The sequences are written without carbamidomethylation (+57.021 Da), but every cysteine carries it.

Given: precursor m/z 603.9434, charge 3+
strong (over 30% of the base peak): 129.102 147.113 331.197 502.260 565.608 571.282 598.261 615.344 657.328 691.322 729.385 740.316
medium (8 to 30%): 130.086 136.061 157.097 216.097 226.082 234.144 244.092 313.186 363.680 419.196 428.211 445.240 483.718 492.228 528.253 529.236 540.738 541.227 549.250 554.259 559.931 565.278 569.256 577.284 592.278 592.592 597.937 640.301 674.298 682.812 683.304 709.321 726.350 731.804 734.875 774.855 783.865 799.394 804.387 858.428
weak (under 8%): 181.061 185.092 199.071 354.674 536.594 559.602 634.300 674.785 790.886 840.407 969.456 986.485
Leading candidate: NEERKS[Phospho]QENLGNPSK - 99%
Mods: phosphorylation on S6
Chemical formula: C69H117N24O31P
Error: +1.6 ppm
Measured neutral mass: 1808.808 Da
Order taken from the database: N1-E2, E3-R4
Fragment ions:
* 129.102 = y1-H2O
* 130.086 = y1-NH3
* 147.113 = y1
* 157.097 = y3-H2O++
* 185.092 = internal-PS
* 216.097 = a2
* 226.082 = b2-H2O
* 234.144 = y2
* 244.092 = b2
* 313.186 = y3-H2O
* 331.197 = y3
* 363.680 = b6-H3PO4++
* 428.211 = y4-NH3
* 445.240 = y4
* 492.228 = b8-H3PO4++
* 502.260 = y5
* 528.253 = y10-H3PO4++
* 529.236 = b4
* 541.227 = b8++
* 549.250 = b9-H3PO4++
* 571.282 = p-H3PO4+++
* 597.937 = p-H2O+++
* 615.344 = y6
* 634.300 = b11-H3PO4++
* 640.301 = b5-NH3
* 657.328 = b5
* 674.298 = b11-H2O++
* 674.785 = b11-NH3++
* 691.322 = b12-H3PO4++
* 726.350 = b6-H3PO4
* 729.385 = y7
* 731.804 = b12-NH3++
* 734.875 = y13-H3PO4++
* 740.316 = b12++
* 774.855 = y13-H2O++
* 783.865 = y13++
* 799.394 = y14-H3PO4++
* 840.407 = y8-H2O
* 858.428 = y8
* 969.456 = y9-NH3
* 986.485 = y9

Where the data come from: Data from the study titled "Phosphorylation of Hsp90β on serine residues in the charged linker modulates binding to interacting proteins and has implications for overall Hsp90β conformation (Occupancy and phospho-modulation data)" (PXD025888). The sample was prepared from Homo sapiens. Acquisition was done on Orbitrap Fusion.